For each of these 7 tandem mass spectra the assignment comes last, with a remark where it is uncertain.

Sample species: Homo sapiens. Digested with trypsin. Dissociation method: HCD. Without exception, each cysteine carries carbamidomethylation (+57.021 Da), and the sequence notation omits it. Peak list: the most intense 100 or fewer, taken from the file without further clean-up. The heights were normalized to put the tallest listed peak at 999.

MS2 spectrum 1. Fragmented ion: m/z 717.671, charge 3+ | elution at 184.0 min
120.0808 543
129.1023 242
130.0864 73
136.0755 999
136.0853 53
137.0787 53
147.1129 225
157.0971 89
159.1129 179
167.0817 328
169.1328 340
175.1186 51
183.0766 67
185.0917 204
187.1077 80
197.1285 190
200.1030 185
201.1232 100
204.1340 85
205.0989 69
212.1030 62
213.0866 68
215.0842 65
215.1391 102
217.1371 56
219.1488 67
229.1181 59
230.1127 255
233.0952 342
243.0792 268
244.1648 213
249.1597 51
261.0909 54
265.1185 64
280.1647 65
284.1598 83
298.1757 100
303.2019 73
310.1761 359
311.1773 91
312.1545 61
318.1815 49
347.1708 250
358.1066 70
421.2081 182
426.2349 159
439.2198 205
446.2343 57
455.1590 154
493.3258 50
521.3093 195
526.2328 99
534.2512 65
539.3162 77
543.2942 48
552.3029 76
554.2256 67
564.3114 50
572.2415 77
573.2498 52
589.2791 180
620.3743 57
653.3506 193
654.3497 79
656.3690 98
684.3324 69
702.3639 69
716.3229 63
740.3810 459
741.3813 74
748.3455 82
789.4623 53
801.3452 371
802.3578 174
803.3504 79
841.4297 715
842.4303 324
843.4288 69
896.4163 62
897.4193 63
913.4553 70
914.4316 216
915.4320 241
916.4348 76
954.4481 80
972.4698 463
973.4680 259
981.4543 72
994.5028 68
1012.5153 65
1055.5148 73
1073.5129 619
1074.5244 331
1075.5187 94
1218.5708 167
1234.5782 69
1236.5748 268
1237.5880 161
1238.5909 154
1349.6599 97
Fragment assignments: 147.1129: y1 +K, 310.1761: y2 +Y, 439.2198: y3 +E, 552.3029: y4 +L, 653.3506: y5 +T, 740.3810: y6 +S, 841.4297: y7 +T, 972.4698: y8 +M, 1073.5129: y9 +T, 1236.5748: y10 +Y, 1349.6599: y11 +L, 261.0909: b2 +EM, 572.2415: b5 +DPV, 801.3452: b7 +TQ, 914.4316: b8 +L, 129.1023: y1-H2O, 130.0864: y1-NH3, 421.2081: y3-H2O, 954.4481: y8-H2O, 1055.5148: y9-H2O, 1218.5708: y10-H2O, 243.0792: b2-H2O, 358.1066: b3-H2O, 455.1590: b4-H2O, 554.2256: b5-H2O, 896.4163: b8-H2O, 233.0952: a2, 169.1328: PV-CO internal, 185.0917: DP-CO internal, 197.1285: PV internal, 201.1232: VT internal, 212.1030: TQ-H2O internal, 213.0866: DP internal, 215.1391: TL internal, 230.1127: TQ internal, 265.1185: YT internal, 280.1647: PVT-H2O internal, 298.1757: PVT internal, 312.1545: DPV internal, 426.2349: PVTQ internal, 539.3162: PVTQL internal, 136.0755: imm(Y), 137.0787: imm(Y) M+1, 311.1773: y2 M+1, 573.2498: b5 M+1, 654.3497: y5 M+1, 741.3813: y6 M+1, 842.4303: y7 M+1, 843.4288: y7 M+2, 897.4193: b8-H2O M+1, 915.4320: b8 M+1, 916.4348: b8 M+2, 973.4680: y8 M+1, 1074.5244: y9 M+1, 1075.5187: y9 M+2, 1237.5880: y10 M+1, 1238.5909: y10 M+2
Assignment: EMDPVTQLYTMTSTLEYK at M+1, probable

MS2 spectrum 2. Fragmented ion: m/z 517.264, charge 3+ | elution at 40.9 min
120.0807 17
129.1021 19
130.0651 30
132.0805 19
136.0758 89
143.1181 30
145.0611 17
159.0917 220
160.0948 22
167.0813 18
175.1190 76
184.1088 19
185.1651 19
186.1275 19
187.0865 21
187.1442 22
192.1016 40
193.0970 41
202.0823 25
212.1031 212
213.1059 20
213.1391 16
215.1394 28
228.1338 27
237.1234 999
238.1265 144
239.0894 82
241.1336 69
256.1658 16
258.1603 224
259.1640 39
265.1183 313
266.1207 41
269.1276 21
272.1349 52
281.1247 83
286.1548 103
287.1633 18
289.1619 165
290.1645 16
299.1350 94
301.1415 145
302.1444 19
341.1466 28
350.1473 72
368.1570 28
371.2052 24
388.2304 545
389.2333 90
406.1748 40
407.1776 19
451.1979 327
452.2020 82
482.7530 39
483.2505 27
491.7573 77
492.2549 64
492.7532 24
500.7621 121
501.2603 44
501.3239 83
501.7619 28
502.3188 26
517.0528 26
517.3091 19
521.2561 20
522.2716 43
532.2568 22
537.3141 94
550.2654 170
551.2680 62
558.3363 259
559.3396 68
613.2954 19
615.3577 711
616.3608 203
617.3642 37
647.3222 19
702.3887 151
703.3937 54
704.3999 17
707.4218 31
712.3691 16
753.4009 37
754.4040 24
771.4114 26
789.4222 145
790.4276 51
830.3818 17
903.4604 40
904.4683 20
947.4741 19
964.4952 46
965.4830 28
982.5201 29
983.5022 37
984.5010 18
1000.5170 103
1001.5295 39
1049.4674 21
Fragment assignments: 175.1190: y1 +R, 289.1619: y2 +N, 388.2304: y3 +V, 558.3363: y5 +GL, 615.3577: y6 +G, 702.3887: y7 +S, 789.4222: y8 +S, 903.4604: y9 +N, 1000.5170: y10 +P, 500.7621: y10²⁺, 265.1183: b2 +TY, 451.1979: b3 +W, 550.2654: b4 +V, 647.3222: b5 +P, 1049.4674: b10, 272.1349: y2-NH3, 371.2052: y3-NH3, 771.4114: y8-H2O, 491.7573: y10-H2O²⁺, 532.2568: b4-H2O, 830.3818: b7-H2O, 237.1234: a2, 522.2716: a4, 145.0611: SG internal, 184.1088: PN-CO internal, 202.0823: NS internal, 212.1031: PN internal, 228.1338: GGL internal, 258.1603: WV-CO internal, 281.1247: PNS-H2O internal, 286.1548: WV internal, 299.1350: PNS internal, 350.1473: YW internal, 136.0758: imm(Y), 159.0917: imm(W), 160.0948: imm(W) M+1, 213.1059: PN internal M+1, 238.1265: a2 M+1, 259.1640: WV-CO internal M+1, 266.1207: b2 M+1, 290.1645: y2 M+1, 389.2333: y3 M+1, 452.2020: b3 M+1, 492.2549: y10-H2O²⁺ M+1, 492.7532: y10-H2O²⁺ M+2, 501.2603: y10²⁺ M+1, 501.7619: y10²⁺ M+2, 551.2680: b4 M+1, 559.3396: y5 M+1, 616.3608: y6 M+1, 617.3642: y6 M+2, 703.3937: y7 M+1, 704.3999: y7 M+2, 790.4276: y8 M+1, 904.4683: y9 M+1
Assignment: TYWVPNSSGGLVNR, secure

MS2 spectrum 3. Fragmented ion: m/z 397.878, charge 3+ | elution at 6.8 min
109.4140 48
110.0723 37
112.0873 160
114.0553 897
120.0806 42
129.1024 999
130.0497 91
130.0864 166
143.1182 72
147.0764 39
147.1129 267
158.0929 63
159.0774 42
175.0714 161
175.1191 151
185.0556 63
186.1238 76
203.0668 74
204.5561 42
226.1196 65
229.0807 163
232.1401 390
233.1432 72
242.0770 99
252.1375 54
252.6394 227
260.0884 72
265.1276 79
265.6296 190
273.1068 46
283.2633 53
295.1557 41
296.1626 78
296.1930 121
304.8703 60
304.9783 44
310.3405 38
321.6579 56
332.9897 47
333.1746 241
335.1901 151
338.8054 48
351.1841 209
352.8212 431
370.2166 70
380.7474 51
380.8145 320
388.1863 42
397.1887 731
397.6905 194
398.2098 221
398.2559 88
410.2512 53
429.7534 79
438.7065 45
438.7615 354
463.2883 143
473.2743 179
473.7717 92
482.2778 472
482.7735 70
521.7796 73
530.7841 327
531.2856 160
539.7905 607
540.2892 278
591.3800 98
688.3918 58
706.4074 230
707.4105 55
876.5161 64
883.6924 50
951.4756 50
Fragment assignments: 147.1129: y1 +K, 335.1901: y3 +ST, 463.2883: y4 +K, 591.3800: y5 +K, 296.1930: y5²⁺, 706.4074: y6 +D, 410.2512: y7²⁺ +L, 876.5161: y8 +G, 438.7615: y8²⁺, 482.2778: y9²⁺ +S, 539.7905: y10²⁺ +D, 114.0553: b1 +(ac)-A, 229.0807: b2 +D, 129.1024: y1-H2O, 130.0864: y1-NH3, 429.7534: y8-H2O²⁺, 473.2743: y9-H2O²⁺, 530.7841: y10-H2O²⁺, 175.0714: DS-CO internal, 185.0556: DS-H2O internal, 203.0668: DS internal, 242.0770: DSG-H2O internal, 260.0884: DSG internal, 473.7717: y9-H2O²⁺ M+1, 531.2856: y10-H2O²⁺ M+1, 540.2892: y10²⁺ M+1, 707.4105: y6 M+1
Assignment: (ac)-ADSGLDKKSTK, secure

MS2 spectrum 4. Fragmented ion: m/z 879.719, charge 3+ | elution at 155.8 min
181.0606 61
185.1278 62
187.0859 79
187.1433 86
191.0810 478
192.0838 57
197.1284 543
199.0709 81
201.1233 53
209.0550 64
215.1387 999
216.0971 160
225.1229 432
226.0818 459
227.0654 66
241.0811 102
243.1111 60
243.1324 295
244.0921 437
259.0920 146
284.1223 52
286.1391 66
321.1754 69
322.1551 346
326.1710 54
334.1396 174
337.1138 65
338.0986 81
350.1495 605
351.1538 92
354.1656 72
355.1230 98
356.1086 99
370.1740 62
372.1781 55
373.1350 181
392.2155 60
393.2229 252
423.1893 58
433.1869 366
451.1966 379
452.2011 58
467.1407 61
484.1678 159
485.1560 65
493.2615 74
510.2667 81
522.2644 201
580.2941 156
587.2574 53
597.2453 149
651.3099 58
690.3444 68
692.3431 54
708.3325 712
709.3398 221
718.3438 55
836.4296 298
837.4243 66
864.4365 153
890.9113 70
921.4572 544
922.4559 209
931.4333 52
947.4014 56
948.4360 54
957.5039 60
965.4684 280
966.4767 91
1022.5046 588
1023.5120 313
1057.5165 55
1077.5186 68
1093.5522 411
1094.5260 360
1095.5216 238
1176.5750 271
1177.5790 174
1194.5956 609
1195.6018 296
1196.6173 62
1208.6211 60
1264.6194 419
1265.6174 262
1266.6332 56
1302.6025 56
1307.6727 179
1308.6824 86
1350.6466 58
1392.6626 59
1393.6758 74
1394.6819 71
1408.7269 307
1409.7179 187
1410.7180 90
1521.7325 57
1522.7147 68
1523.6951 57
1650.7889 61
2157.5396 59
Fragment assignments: 393.2229: y3 +FAR, 522.2644: y4 +E, 651.3099: y5 +E, 708.3325: y6 +G, 836.4296: y7 +K, 965.4684: y8 +E, 1094.5260: y9 +E, 1264.6194: y11 +GL, 1392.6626: y12 +Q, 1521.7325: y13 +E, 1650.7889: y14 +E, 243.1324: b2 +EL, 372.1781: b3 +E, 948.4360: y8-NH3, 225.1229: b2-H2O, 354.1656: b3-H2O, 597.2453: b5-H2O, 215.1387: a2, 355.1230: ENE-H2O internal, 373.1350: ENE internal, 709.3398: y6 M+1, 966.4767: y8 M+1, 1095.5216: y9 M+1, 1265.6174: y11 M+1, 1393.6758: y12 M+1, 1394.6819: y12 M+2
Assignment: ELENEEN(deam)QEEQGLEEKGEEFAR, outside chance; ELEN(deam)EENQEEQGLEEKGEEFAR, outside chance; ELENEENQ(deam)EEQGLEEKGEEFAR, outside chance; ELENEENQEEQ(deam)GLEEKGEEFAR, outside chance
Positional isomers that this scan does not fully resolve.

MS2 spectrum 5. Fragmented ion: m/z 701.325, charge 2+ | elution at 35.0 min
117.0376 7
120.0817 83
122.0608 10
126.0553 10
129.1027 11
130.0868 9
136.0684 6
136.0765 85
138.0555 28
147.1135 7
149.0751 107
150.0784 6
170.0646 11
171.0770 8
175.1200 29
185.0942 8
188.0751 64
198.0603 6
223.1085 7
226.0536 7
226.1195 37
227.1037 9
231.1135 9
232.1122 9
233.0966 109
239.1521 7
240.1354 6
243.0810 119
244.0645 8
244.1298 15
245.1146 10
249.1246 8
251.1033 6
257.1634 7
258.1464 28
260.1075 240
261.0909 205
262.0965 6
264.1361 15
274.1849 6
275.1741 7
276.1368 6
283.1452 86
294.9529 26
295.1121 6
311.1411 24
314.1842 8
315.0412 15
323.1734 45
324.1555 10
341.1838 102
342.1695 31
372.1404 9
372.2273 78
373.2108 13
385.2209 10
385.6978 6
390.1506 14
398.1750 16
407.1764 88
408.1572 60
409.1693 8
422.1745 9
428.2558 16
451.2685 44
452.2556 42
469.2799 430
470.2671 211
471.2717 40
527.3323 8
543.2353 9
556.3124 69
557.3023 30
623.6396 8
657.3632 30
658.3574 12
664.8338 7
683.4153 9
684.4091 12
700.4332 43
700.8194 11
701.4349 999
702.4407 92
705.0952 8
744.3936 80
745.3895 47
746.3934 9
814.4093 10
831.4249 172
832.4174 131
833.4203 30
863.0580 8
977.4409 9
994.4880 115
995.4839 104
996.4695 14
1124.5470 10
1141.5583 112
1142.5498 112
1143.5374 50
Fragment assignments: 147.1135: y1 +K, 275.1741: y2 +Q, 372.2273: y3 +P, 469.2799: y4 +P, 556.3124: y5 +S, 657.3632: y6 +T, 744.3936: y7 +S, 831.4249: y8 +S, 994.4880: y9 +Y, 1141.5583: y10 +F, 261.0909: b2 +MQ(deam), 408.1572: b3 +F, 129.1027: y1-H2O, 130.0868: y1-NH3, 257.1634: y2-H2O, 258.1464: y2-NH3, 451.2685: y4-H2O, 452.2556: y4-NH3, 243.0810: b2-H2O, 244.0645: b2-NH3, 390.1506: b3-H2O, 233.0966: a2, 185.0942: SP internal, 223.1085: YS-CO internal, 226.1195: PQ internal, 251.1033: YS internal, 283.1452: FY-CO internal, 311.1411: FY internal, 323.1734: PPQ internal, 398.1750: FYS internal, 120.0817: imm(F), 136.0765: imm(Y), 262.0965: b2 M+1, 995.4839: y9 M+1
Assignment: MQ(deam)FYSSTSPPQK, secure

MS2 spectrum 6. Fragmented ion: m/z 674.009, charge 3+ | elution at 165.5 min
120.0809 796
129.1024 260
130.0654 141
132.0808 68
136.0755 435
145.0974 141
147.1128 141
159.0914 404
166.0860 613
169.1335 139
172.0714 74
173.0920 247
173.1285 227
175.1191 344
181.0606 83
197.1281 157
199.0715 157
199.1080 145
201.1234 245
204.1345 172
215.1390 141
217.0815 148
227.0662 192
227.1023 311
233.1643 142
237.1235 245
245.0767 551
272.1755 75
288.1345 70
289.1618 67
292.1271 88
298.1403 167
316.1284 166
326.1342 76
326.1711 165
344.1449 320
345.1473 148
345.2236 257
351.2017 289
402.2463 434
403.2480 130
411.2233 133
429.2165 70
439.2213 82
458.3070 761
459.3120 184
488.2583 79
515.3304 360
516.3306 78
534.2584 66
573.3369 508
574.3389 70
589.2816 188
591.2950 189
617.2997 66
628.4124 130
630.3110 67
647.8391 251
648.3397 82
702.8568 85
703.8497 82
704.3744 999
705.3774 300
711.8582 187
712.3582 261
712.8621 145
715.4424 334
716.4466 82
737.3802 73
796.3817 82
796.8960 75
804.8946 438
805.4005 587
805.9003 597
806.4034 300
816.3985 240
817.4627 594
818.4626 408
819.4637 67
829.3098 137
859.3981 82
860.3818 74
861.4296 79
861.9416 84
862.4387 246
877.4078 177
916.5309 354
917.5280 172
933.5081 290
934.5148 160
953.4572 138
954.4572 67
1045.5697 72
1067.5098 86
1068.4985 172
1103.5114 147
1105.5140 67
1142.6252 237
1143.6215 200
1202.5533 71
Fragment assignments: 175.1191: y1 +R, 345.2236: y3 +GL, 458.3070: y4 +I, 573.3369: y5 +D, 704.3744: y6 +M, 817.4627: y7 +L, 916.5309: y8 +V, 1045.5697: y9 +E, 1142.6252: y10 +P, 877.4078: b8, 1103.5114: b10 +PE, 1202.5533: b11 +V, 859.3981: b8-H2O, 860.3818: b8-NH3, 326.1711: PEV internal, 136.0755: imm(Y), 459.3120: y4 M+1, 574.3389: y5 M+1, 705.3774: y6 M+1, 818.4626: y7 M+1, 819.4637: y7 M+2, 917.5280: y8 M+1, 1143.6215: y10 M+1
Assignment: LAYQGQDTPEVLMDIGLR at M+1, probable

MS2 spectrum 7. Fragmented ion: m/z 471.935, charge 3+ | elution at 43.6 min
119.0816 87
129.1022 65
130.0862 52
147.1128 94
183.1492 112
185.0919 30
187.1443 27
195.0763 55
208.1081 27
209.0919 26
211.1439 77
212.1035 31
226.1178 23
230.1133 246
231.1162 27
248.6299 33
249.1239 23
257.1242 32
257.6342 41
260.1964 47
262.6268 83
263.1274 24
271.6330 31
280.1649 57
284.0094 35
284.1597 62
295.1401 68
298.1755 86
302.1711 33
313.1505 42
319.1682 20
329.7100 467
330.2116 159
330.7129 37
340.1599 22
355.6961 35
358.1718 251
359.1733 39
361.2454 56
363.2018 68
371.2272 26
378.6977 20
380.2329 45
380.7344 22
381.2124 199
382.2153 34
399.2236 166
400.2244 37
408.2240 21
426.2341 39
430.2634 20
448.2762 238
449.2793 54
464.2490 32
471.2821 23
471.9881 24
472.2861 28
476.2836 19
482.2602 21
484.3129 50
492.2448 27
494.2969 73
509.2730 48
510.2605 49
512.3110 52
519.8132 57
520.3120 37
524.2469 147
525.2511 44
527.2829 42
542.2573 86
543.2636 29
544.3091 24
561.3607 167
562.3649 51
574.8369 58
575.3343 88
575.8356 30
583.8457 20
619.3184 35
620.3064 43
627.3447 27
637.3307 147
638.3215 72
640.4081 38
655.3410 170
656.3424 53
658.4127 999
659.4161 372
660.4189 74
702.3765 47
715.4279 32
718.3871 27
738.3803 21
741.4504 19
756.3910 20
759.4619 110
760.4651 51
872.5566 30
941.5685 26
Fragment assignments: 147.1128: y1 +K, 260.1964: y2 +I, 361.2454: y3 +T, 448.2762: y4 +S, 561.3607: y5 +L, 658.4127: y6 +P, 329.7100: y6²⁺, 759.4619: y7 +T, 380.2329: y7²⁺, 230.1133: b2 +TQ, 358.1718: b3 +Q, 542.2573: b5 +PS, 655.3410: b6 +L, 756.3910: b7 +T, 129.1022: y1-H2O, 130.0862: y1-NH3, 430.2634: y4-H2O, 640.4081: y6-H2O, 741.4504: y7-H2O, 371.2272: y7-H2O²⁺, 941.5685: y9-H2O, 519.8132: y10-H2O²⁺, 583.8457: y11-H2O²⁺, 212.1035: b2-H2O, 340.1599: b3-H2O, 524.2469: b5-H2O, 637.3307: b6-H2O, 738.3803: b7-H2O, 627.3447: a6, 183.1492: PL-CO internal, 185.0919: PS internal, 211.1439: PL internal, 226.1178: QP internal, 257.1242: QQ internal, 280.1649: PSL-H2O internal, 284.1597: SLT-H2O internal, 295.1401: QPS-H2O internal, 298.1755: PSL internal, 302.1711: SLT internal, 313.1505: QPS internal, 399.2236: PSLT internal, 426.2341: QPSL internal, 512.3110: PLSTI internal, 231.1162: b2 M+1, 330.2116: y6²⁺ M+1, 330.7129: y6²⁺ M+2, 359.1733: b3 M+1, 380.7344: y7²⁺ M+1, 400.2244: PSLT internal M+1, 449.2793: y4 M+1, 520.3120: y10-H2O²⁺ M+1, 525.2511: b5-H2O M+1, 543.2636: b5 M+1, 562.3649: y5 M+1, 656.3424: b6 M+1, 659.4161: y6 M+1, 660.4189: y6 M+2, 760.4651: y7 M+1
Assignment: TQQPSLTPLSTIK, secure